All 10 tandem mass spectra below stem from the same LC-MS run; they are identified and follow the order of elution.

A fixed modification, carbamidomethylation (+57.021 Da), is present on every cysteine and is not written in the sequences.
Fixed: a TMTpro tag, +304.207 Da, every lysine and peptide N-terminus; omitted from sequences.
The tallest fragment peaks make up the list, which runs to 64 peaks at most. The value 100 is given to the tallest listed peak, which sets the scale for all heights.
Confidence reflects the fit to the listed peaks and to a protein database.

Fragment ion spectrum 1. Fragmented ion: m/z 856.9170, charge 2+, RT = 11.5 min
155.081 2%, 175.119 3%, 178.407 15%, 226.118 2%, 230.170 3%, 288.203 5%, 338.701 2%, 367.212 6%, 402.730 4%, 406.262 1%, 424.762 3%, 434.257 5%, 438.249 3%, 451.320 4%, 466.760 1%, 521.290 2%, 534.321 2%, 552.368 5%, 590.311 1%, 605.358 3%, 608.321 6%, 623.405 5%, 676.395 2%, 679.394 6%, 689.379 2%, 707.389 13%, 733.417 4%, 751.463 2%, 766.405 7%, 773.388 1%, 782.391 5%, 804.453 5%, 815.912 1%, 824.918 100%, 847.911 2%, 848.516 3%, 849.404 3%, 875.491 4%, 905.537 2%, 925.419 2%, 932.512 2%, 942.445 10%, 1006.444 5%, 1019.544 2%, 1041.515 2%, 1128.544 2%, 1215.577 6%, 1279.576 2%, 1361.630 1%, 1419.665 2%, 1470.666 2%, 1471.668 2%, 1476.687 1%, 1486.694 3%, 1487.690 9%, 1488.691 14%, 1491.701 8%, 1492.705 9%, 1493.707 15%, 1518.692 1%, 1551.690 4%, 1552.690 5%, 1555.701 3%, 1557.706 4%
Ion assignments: y1 +R (175.119); y2 +L (288.203); y8 (1006.444); y11 +SSV (1279.576); b1 +E (434.257); b2 +S (521.290); b3 +S (608.321); b4 +V (707.389); y8-CH4SO (942.445); y9-CH4SO (1041.515); y10-CH4SO (1128.544); y11-CH4SO (1215.577); b3-H2O (590.311); b4-H2O (689.379); b10-CH4SO (1361.630); a1 (406.262); a4 (679.394); precursor-CH4SO 2+ (824.918); precursor-H2O 2+ (847.911)
Likeliest peptide: ESSVPM[+15.9949]CQGELR [0.90]
Explained intensity: 48%
Backbone bonds with an ion: 6 of 11
Protein: Prolyl 3-hydroxylase OGFOD1 (OGFOD1, Q8N543)
Position in protein: 429-440
Order not fixed by the main ion series: P5-E10

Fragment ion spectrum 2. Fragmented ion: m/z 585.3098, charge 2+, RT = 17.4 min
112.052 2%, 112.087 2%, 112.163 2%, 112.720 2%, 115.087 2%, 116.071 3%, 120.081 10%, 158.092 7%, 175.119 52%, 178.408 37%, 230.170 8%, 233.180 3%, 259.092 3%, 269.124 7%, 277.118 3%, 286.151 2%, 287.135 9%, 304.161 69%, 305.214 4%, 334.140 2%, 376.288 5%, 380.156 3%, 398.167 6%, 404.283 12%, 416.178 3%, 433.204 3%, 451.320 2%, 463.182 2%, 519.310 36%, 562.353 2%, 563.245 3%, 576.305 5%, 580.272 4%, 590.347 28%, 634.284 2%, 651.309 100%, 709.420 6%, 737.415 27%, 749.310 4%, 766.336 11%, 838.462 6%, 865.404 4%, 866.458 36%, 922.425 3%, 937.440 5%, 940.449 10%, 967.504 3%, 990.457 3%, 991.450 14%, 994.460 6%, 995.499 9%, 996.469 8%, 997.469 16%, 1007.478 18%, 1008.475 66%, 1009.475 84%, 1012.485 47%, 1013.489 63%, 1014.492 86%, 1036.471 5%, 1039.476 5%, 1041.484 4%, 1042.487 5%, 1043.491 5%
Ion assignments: y1 +R (175.119); y2 +E (304.161); y3 +E (433.204); y4 +F (580.272); y5 +A (651.309); y6 +D (766.336); b1 +V (404.283); b2 +D (519.310); b3 +A (590.347); b4 +F (737.415); b5 +E (866.458); b6 +E (995.499); y1-NH3 (158.092); y2-H2O (286.151); y2-NH3 (287.135); y3-NH3 (416.178); y4-NH3 (563.245); y5-NH3 (634.284); y6-NH3 (749.310); a1 (376.288); a3 (562.353); a4 (709.420); a5 (838.462); a6 (967.504); precursor-H2O 2+ (576.305); internal-EE (259.092); internal-FE (277.118); internal-DAF (334.140); internal-DAFE (463.182); immonium R-NH3 (112.087); immonium F (120.081); intact tag (305.214)
Likeliest peptide: VDAFEER [0.99]
Explained intensity: 47%
Backbone bonds with an ion: 6 of 6
Protein: Thiopurine S-methyltransferase (TPMT, P51580)
Position in protein: 220-226
Order not fixed by the main ion series: none

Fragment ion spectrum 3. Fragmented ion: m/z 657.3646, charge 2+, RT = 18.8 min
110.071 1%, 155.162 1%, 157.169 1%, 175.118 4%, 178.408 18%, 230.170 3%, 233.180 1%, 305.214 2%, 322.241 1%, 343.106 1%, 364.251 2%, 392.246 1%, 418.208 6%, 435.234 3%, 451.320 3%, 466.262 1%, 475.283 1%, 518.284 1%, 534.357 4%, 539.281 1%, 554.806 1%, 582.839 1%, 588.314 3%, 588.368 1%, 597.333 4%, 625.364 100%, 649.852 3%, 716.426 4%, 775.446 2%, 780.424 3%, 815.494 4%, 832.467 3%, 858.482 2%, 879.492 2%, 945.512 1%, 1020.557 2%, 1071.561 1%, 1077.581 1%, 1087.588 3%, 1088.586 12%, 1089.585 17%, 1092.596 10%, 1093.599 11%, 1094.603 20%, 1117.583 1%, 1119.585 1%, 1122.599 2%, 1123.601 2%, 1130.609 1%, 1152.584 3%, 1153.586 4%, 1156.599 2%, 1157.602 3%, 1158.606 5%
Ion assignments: y1 +R (175.118); y3 +PY (435.234); y6 +IQV (775.446); b1 +S (392.246); b2 +M[+15.9949] (539.281); b4 +IQ (780.424); b5 +V (879.492); y3-NH3 (418.208); y7-CH4SO (858.482); b2-CH4SO (475.283); b3-CH4SO (588.368); b4-CH4SO (716.426); b5-CH4SO (815.494); a1 (364.251); precursor-CH4SO 2+ (625.364); intact tag (305.214)
Likeliest peptide: SM[+15.9949]IQVPYR [0.90]
Explained intensity: 47%
Backbone bonds with an ion: 5 of 7
Protein: Ubiquitin carboxyl-terminal hydrolase 25 (USP25, Q9UHP3)
Position in protein: 585-592
Order not fixed by the main ion series: I3-Q4, P6-Y7

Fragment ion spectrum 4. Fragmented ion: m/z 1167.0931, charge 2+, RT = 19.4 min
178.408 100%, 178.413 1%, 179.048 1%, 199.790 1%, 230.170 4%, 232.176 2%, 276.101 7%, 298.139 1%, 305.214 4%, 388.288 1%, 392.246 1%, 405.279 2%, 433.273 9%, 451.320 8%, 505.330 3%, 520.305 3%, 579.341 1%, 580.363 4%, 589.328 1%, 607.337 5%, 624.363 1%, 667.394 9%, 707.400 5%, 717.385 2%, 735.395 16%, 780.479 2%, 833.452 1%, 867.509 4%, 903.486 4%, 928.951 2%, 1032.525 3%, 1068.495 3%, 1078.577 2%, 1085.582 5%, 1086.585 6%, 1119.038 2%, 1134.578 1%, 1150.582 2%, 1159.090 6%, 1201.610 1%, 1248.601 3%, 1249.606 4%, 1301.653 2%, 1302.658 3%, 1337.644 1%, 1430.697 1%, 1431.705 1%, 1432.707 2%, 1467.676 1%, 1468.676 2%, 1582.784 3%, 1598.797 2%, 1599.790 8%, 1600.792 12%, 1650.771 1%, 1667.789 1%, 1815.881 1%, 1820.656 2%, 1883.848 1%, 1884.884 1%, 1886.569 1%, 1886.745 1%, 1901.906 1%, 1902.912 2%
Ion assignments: y1 +K (451.320); y2 +E (580.363); y3 +S (667.394); y4 +L (780.479); y5 +S (867.509); y7 +SM (1085.582); y9 +TD (1301.653); y10 +E (1430.697); y12 +PA (1598.797); b1 +Q (433.273); b2 +S (520.305); b3 +S (607.337); b4 +Q (735.395); b6 +PA (903.486); b7 +E (1032.525); b9 +TD (1248.601); b3-H2O (589.328); b4-H2O (717.385); a1 (405.279); a3 (579.341); a4 (707.400); internal-PAE (298.139); intact tag (305.214); y7 13C (1086.585); y9 13C (1302.658); y10 13C (1431.705)
Likeliest peptide: QSSQPAETDSMSLSEK [0.99]
Explained intensity: 36%
Backbone bonds with an ion: 12 of 15
Protein: Zinc finger C3HC-type protein 1 (ZC3HC1, Q86WB0)
Position in protein: 470-485
Order not fixed by the main ion series: P5-A6, T8-D9, S10-M11

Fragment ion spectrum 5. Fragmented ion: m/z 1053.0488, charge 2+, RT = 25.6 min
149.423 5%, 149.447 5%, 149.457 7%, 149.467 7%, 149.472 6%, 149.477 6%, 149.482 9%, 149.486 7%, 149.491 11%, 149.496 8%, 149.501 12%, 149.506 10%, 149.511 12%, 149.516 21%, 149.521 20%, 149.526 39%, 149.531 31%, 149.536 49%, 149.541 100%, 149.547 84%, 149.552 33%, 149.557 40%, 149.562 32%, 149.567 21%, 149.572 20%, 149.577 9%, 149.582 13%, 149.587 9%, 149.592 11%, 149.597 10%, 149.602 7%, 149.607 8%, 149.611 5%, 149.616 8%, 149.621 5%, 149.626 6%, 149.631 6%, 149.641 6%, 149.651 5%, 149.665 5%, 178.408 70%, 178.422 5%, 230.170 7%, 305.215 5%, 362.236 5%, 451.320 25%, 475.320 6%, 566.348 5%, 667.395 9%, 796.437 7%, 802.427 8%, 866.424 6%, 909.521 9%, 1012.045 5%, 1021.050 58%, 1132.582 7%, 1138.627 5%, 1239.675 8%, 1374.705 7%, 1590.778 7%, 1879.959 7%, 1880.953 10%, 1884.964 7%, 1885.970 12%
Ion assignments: y1 +K (451.320); y2 +D (566.348); y3 +T (667.395); y4 +E (796.437); y5 +L (909.521); y7 +TQ (1138.627); y8 +T (1239.675); b1 +G (362.236); b2 +L (475.320); b5 +M[+15.9949]ED (866.424); b5-CH4SO (802.427); b8-CH4SO (1132.582); b10-CH4SO (1374.705); b12-CH4SO (1590.778); precursor-CH4SO 2+ (1021.050); intact tag (305.215)
Likeliest peptide: GLM[+15.9949]EDTTQLETDK [0.90]
Explained intensity: 18%
Backbone bonds with an ion: 9 of 12
Protein: Tumor necrosis factor receptor superfamily member 21 (TNFRSF21, O75509)
Position in protein: 496-508
Order not fixed by the main ion series: M3-D5, T7-Q8

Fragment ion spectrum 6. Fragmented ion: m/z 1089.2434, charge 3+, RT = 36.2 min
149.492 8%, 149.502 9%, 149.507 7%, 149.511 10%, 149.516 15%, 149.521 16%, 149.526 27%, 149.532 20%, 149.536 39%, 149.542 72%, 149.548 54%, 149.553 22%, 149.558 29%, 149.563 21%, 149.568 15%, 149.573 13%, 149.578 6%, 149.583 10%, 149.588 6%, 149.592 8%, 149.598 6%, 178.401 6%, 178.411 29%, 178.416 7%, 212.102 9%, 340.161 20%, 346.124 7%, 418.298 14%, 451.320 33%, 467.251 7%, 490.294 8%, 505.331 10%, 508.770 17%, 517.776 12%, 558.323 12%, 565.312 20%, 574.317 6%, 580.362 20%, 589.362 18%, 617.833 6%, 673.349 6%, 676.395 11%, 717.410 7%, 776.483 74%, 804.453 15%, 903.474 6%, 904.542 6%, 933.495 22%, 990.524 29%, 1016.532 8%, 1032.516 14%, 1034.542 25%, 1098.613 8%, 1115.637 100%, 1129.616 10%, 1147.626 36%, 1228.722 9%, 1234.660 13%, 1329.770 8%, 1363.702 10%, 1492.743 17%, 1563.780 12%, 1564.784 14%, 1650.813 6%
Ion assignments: y1 +K (451.320); y2 +E (580.362); y4 +PV (776.483); y5 +Q (904.542); y7 +PN (1115.637); y7 2+ (558.323); y8 +L (1228.722); y9 +T (1329.770); y16 2+ (1016.532); b2 +GQ (490.294); b3 +V (589.362); b4 +S (676.395); b5 +Q (804.453); b6 +E (933.495); b7 +T (1034.542); b8 +L (1147.626); b9 +S (1234.660); b10 +E (1363.702); b11 +E (1492.743); b12 +A (1563.780); b13 +S (1650.813); y7-NH3 (1098.613); b8-H2O (1129.616); internal-PN (212.102); internal-PNQ (340.161); internal-SEE (346.124); b12 13C (1564.784)
Likeliest peptide: GQVSQETLSEEASSQATLPNQPVEK [0.99]
Explained intensity: 46%
Backbone bonds with an ion: 19 of 24
Protein: Fanconi anemia group I protein (FANCI, Q9NVI1)
Position in protein: 1108-1132
Order not fixed by the main ion series: G1-Q2, S14-A16, P19-N20, P22-V23

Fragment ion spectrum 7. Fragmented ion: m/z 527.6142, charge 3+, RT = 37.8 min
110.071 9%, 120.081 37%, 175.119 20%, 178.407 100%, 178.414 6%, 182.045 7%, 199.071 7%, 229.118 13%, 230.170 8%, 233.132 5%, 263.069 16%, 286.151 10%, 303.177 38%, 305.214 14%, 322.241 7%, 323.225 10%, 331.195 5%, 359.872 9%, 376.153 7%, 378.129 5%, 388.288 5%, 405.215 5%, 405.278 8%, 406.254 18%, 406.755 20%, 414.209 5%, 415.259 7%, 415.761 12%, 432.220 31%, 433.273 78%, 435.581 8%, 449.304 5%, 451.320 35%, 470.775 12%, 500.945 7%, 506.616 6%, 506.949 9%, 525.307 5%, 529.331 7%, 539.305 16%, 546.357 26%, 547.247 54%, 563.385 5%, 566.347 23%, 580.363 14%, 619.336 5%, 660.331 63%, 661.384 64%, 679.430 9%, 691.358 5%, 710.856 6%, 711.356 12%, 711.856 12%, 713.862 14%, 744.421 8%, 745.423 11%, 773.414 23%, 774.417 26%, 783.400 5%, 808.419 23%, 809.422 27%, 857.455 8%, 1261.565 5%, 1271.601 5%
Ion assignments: y1 +R (175.119); y2 +Q (303.177); y3 +E (432.220); y4 +D (547.247); y5 +L (660.331); y6 +I (773.414); b1 +Q (433.273); b2 +L (546.357); b3 +D (661.384); b4 +M[+15.9949] (808.419); y2-NH3 (286.151); y3-H2O (414.209); b2-NH3 (529.331); b4-CH4SO (744.421); a1 (405.278); internal-LD (229.118); internal-DM[+15.9949] (263.069); internal-LDM[+15.9949] (376.153); intact tag (305.214)
Likeliest peptide: QLDM[+15.9949]ILDEQR [0.99]
Explained intensity: 47%
Backbone bonds with an ion: 9 of 9
Protein: Protein ERGIC-53 (LMAN1, P49257)
Position in protein: 351-360
Order not fixed by the main ion series: none

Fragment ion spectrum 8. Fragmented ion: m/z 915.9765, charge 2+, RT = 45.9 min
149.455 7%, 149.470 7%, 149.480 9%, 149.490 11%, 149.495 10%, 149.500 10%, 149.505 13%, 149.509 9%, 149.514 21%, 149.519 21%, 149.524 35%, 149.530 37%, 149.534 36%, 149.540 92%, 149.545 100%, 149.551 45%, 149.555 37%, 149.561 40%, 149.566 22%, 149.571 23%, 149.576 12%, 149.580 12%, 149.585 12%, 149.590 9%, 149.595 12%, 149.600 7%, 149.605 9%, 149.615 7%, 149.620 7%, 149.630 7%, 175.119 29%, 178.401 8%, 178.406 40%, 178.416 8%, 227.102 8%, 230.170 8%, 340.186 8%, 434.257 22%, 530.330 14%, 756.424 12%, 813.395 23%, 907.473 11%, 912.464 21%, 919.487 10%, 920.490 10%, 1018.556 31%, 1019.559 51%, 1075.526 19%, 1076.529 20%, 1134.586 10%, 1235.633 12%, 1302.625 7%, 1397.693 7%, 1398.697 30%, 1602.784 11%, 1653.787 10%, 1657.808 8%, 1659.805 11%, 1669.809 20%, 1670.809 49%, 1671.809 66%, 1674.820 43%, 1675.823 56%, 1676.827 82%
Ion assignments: y1 +R (175.119); y4 +IIE (530.330); y6 +PE (756.424); y7 +Y (919.487); y8 +V (1018.556); y11 +YTD (1397.693); b1 +E (434.257); b4 +YTD (813.395); b5 +V (912.464); b6 +Y (1075.526); y7 13C (920.490); b6 13C (1076.529)
Likeliest peptide: EYTDVYPEIIER [0.90]
Explained intensity: 15%
Backbone bonds with an ion: 6 of 11
Order not fixed by the main ion series: Y2-D4, P7-E8, I9-E11

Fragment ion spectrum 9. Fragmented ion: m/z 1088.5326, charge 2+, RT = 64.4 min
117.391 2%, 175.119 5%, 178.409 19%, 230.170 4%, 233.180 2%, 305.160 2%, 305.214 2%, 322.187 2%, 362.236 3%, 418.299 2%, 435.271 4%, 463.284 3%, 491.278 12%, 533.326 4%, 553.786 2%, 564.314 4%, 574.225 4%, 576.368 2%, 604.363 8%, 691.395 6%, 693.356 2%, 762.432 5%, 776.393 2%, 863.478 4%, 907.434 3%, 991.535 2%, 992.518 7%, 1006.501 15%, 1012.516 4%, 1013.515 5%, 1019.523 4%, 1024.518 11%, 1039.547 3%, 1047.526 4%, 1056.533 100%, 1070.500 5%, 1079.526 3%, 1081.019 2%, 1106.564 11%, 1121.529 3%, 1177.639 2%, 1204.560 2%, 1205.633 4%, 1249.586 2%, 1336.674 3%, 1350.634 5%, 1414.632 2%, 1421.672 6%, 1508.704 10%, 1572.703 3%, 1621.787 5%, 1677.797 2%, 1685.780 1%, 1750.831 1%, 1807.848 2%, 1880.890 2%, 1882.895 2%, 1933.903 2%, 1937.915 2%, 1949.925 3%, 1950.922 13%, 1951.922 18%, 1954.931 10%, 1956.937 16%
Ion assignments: y1 +R (175.119); y2 +F (322.187); y3 +I (435.271); y4 +E (564.314); y5 +E (693.356); y8 +VMM[+15.9949] (1070.500); y11 +TQD (1414.632); y13 +SA (1572.703); y14 +I (1685.780); b1 +G (362.236); b2 +E (491.278); b3 +I (604.363); b4 +S (691.395); b5 +A (762.432); b6 +T (863.478); b7 +Q (991.535); b8 +D (1106.564); b9 +V (1205.633); b10 +M (1336.674); y2-NH3 (305.160); y6-CH4SO (776.393); y7-CH4SO (907.434); y8-CH4SO (1006.501); y9-CH4SO (1121.529); y10-CH4SO (1249.586); y11-CH4SO (1350.634); y12-CH4SO (1421.672); y13-CH4SO (1508.704); y14-CH4SO (1621.787); y15-CH4SO (1750.831); b13-CH4SO (1677.797); a2 (463.284); a3 (576.368); a9 (1177.639); precursor-CH4SO 2+ (1056.533); precursor-H2O 2+ (1079.526); intact tag (305.214)
Likeliest peptide: GEISATQDVMM[+15.9949]EEIFR [0.95]; or GEISATQDVM[+15.9949]MEEIFR [0.05]
The doubt is over which residue is modified.
Explained intensity: 63%
Backbone bonds with an ion: 15 of 15
Protein: Bleomycin hydrolase (BLMH, Q13867)
Position in protein: 203-218
Order not fixed by the main ion series: none

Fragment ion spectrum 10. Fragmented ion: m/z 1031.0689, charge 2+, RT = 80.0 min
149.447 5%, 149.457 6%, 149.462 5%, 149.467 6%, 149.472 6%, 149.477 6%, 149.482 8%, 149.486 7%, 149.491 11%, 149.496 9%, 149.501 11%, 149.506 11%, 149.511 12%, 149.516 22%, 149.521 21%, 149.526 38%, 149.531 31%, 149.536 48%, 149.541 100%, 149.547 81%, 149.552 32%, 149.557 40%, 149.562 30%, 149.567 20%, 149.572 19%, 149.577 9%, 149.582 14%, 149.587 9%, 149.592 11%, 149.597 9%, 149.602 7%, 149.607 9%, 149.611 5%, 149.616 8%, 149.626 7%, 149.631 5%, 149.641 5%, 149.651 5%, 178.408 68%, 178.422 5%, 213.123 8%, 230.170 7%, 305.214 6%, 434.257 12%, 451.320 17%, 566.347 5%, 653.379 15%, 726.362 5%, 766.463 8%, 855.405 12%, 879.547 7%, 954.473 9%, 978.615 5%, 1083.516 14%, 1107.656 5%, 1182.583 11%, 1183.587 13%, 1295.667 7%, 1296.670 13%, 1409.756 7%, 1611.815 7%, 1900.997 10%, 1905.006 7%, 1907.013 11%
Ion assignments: y1 +K (451.320); y2 +D (566.347); y3 +S (653.379); y4 +L (766.463); y5 +L (879.547); y6 +V (978.615); y7 +E (1107.656); b1 +E (434.257); b3 +YE (726.362); b4 +E (855.405); b5 +V (954.473); b6 +E (1083.516); b7 +V (1182.583); b8 +L (1295.667); intact tag (305.214); b7 13C (1183.587)
Likeliest peptide: EYEEVEVLLSDK [0.90]
Explained intensity: 15%
Backbone bonds with an ion: 10 of 11
Protein: ER degradation-enhancing alpha-mannosidase-like protein 3 (EDEM3, Q9BZQ6)
Position in protein: 781-792
Order not fixed by the main ion series: Y2-E3

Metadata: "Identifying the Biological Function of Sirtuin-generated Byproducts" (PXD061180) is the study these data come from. In terms of species, the sample is from Homo sapiens. Sample details: strain: HCT116; material: cell lysate; extract: soluble fraction after 48-58 °C heat gradient; multiplexed treatments: water control, O-acetyl-ADP-ribose, ADP-ribose, nicotinamide, NAD, AMP (1 mM each). Digested with trypsin. Fragmentation by HCD; spectra measured on Orbitrap Fusion Lumos.